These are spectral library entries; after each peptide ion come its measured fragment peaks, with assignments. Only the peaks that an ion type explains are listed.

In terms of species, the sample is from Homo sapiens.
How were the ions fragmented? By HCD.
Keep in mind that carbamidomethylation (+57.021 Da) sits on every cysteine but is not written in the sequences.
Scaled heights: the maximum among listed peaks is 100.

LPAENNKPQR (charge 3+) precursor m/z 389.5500
175.119 18 y1
183.149 5 a2
351.854 36 y9^3+
378.711 4 y6^2+
400.231 100 y3
434.226 15 y7-H2O^2+
478.750 48 y8^2+
518.767 4 y9-NH3^2+
527.278 39 y9^2+
528.326 7 y4
642.368 7 y5
756.405 8 y6
885.450 7 y7
956.493 20 y8
Match confidence: 99%

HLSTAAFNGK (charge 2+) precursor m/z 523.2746
110.072 100 imm. H
120.081 21 imm. F
129.102 32 y1-H2O
130.087 11 y1-NH3
147.113 14 y1
186.123 5 y2-H2O
187.105 3 y2-NH3
204.134 26 y2
223.155 69 a2
251.150 53 b2
260.124 4 int(STA)
262.118 7 int(FN)
301.151 11 y3-NH3
318.177 20 y3
331.160 8 int(STAA)
338.181 4 b3
448.220 7 y4-NH3
465.246 11 y4
510.267 3 b5
514.268 2 parent-H2O^2+
536.283 6 y5
581.303 14 b6
607.322 4 y6
708.368 4 y7
728.374 5 b7
777.393 2 y8-H2O
778.379 6 y8-NH3
795.397 23 y8
908.484 9 y9
Match confidence: 99%

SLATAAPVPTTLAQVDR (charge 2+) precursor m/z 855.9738
169.133 3 int(PV-CO)
173.092 4 int(AT)
173.128 5 a2
175.119 3 y1
197.128 3 int(PV)
201.123 7 b2
226.118 4 int(ATA-H2O)
244.128 4 int(ATA)
254.150 3 b3-H2O
268.165 2 int(APV)
272.160 6 b3
298.175 2 int(VPT)
315.165 4 int(ATAA)
339.202 2 int(AAPV)
355.197 8 b4-H2O
373.208 4 b4
389.212 1 y3
399.226 2 int(VPTT)
416.250 2 a5
426.234 22 b5-H2O
444.244 8 b5
452.250 5 y8^2+
487.288 4 a6
497.271 20 b6-H2O
500.775 6 y9^2+
515.282 9 b6
517.278 1 y4
588.310 2 y5
598.835 2 y11^2+
612.336 1 b7
634.352 3 y12^2+
693.393 2 b8-H2O
711.402 2 b8
802.446 2 y7
1000.541 32 y9
1099.617 3 y10
1179.639 1 y11-NH3
1196.662 100 y11
1267.700 19 y12
1338.738 7 y13
1439.779 2 y14
Match confidence: 99%

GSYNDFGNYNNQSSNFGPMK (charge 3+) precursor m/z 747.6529
101.072 8 imm. Q
117.066 2 a2
120.081 29 imm. F
127.051 3 b2-H2O
129.103 18 y1-H2O
130.087 9 y1-NH3
136.076 100 imm. Y
147.114 11 y1
155.082 7 int(GP)
172.072 2 int(GN)
202.083 2 int(SN)
223.108 4 int(SY-CO)
229.101 3 int(PM)
233.093 3 int(SY-H2O)
250.119 3 int(YN-CO)
251.103 3 int(SY)
262.119 3 int(NF)
278.114 14 int(YN)
278.154 3 y2
290.114 8 b3-H2O
319.140 3 int(FGN)
357.194 2 y3-H2O
375.207 22 y3
393.141 6 int(YND)
405.142 2 b4-NH3
432.229 27 y4
537.195 2 b5
579.297 12 y5
684.264 3 b6
693.339 11 y6
780.373 22 y7
867.405 43 y8
978.435 8 y9-NH3
995.462 9 y9
1109.507 12 y10
1206.526 3 y11-NH3
1207.526 3 y11-NH3 isotope
1223.550 3 y11
Match confidence: 99%

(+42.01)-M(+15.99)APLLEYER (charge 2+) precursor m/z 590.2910
136.075 5 imm. Y
141.102 4 int(AP-CO)
162.058 4 a1
169.097 8 int(AP)
175.119 9 y1
183.149 26 int(PL-CO)
190.053 93 b1
211.144 26 int(PL)
215.139 6 int(LE-CO)
243.134 7 int(LE)
261.089 21 b2
460.247 52 y7^2+
467.223 20 y3
495.764 8 y8^2+
558.290 11 parent-CH4SO^2+
596.268 32 y4
709.351 62 y5
822.438 32 y6
919.486 100 y7
990.527 55 y8
Match confidence: 99%